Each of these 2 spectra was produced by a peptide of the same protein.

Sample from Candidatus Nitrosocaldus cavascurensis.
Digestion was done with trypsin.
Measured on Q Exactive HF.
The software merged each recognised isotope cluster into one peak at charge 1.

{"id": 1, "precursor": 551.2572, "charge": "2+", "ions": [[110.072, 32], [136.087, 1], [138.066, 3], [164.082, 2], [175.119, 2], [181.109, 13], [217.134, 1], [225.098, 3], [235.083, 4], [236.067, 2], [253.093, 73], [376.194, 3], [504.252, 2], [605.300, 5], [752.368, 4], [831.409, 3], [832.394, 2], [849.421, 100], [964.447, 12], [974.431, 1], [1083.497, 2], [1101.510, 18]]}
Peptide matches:
- HDPFTQGSGR: 0.99
Annotated peaks: 175.119 = y1, 376.194 = y4, 504.252 = y5, 605.300 = y6, 752.368 = y7, 849.421 = y8, 964.447 = y9, 253.093 = b2, 831.409 = y8-18, 832.394 = y8-17, 235.083 = b2-18, 225.098 = a2, 1101.510 = precursor, 110.072 = Imm-H

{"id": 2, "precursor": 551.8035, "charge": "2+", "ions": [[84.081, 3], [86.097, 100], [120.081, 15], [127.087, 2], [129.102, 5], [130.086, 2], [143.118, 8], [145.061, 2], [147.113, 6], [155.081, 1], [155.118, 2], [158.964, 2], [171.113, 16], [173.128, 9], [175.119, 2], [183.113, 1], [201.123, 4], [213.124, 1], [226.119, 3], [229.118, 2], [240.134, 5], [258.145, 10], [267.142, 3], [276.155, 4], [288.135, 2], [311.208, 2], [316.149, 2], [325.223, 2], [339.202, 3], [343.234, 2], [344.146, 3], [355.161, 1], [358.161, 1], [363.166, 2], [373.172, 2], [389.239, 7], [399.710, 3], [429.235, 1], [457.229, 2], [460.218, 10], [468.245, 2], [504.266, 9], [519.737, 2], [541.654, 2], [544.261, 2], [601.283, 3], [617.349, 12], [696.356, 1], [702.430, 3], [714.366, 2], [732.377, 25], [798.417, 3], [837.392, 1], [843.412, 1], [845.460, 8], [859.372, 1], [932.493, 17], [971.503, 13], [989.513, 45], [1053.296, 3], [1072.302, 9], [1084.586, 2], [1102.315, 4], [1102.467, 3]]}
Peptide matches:
- IGSLDIDLEK: 0.99
Annotated peaks: 147.113 = y1, 276.155 = y2, 389.239 = y3, 504.266 = y4, 617.349 = y5, 732.377 = y6, 845.460 = y7, 932.493 = y8, 989.513 = y9, 171.113 = b2, 258.145 = b3, 714.366 = b7, 129.102 = y1-18, 130.086 = y1-17, 971.503 = y9-18, 240.134 = b3-18, 468.245 = b5-18, 696.356 = b7-18, 143.118 = a2, 145.061 = GS internal, 173.128 = SL-28 internal, 183.113 = SL-18 internal, 201.123 = SL internal, 229.118 = LD internal, 316.149 = SLD internal, 344.146 = DID internal, 358.161 = DLE internal, 373.172 = GSLD internal, 429.235 = SLDI internal, 457.229 = LDID internal, 84.081 = Imm-K-17, 86.097 = Imm-L/I

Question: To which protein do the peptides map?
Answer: Putative subtilase family protein (NCAV_0189, A0A2K5AP55).